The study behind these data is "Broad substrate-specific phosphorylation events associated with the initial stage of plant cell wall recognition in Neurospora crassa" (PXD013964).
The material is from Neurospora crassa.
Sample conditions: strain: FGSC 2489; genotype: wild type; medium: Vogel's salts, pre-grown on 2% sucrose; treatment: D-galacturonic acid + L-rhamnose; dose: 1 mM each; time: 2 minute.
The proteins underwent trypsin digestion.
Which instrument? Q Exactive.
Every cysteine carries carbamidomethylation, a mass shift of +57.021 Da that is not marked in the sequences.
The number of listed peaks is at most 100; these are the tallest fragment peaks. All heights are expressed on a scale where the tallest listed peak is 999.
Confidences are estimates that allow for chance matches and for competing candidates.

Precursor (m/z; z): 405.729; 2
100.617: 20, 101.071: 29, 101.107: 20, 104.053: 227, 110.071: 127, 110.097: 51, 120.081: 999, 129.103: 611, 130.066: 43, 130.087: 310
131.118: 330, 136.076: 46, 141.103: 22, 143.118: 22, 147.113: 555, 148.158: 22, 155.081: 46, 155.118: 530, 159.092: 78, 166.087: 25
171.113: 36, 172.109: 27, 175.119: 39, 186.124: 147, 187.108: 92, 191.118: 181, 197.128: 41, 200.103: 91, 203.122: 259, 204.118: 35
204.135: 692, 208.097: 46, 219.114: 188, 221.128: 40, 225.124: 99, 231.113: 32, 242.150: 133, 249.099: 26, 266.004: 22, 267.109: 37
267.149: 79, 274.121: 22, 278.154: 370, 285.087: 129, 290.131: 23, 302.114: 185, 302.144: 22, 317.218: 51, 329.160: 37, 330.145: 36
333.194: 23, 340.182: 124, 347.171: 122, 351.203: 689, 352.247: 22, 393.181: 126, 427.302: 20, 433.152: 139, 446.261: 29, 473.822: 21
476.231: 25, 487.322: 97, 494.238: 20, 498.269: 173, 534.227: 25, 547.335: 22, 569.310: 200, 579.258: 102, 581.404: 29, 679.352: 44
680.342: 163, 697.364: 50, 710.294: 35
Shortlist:
#1 IQAFFGK (0.99)
Elemental formula: C40H59N9O9
Calculated monoisotopic mass: 809.4436 Da
Cleavages seen: 6 of 6
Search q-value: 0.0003
Protein: Heat shock protein hsp88 (hsp88, O74225)
Residues: 352-358
Precursor neutral mass: 809.443 Da
Fragment ions:
  101.071 immonium Q
  101.107 immonium K
  120.081 immonium F
  129.103 y1-H2O
  130.087 y1-NH3
  147.113 y1
  172.109 internal QA-CO
  186.124 y2-H2O
  187.108 y2-NH3
  191.118 internal AF-CO
  200.103 internal QA
  204.135 y2
  219.114 internal AF
  225.124 b2-NH3
  242.150 b2
  333.194 y3-H2O
  347.171 internal QAF
  351.203 y3
  494.238 internal QAFF
  498.269 y4
  569.310 y5
  680.342 y6-NH3
  697.364 y6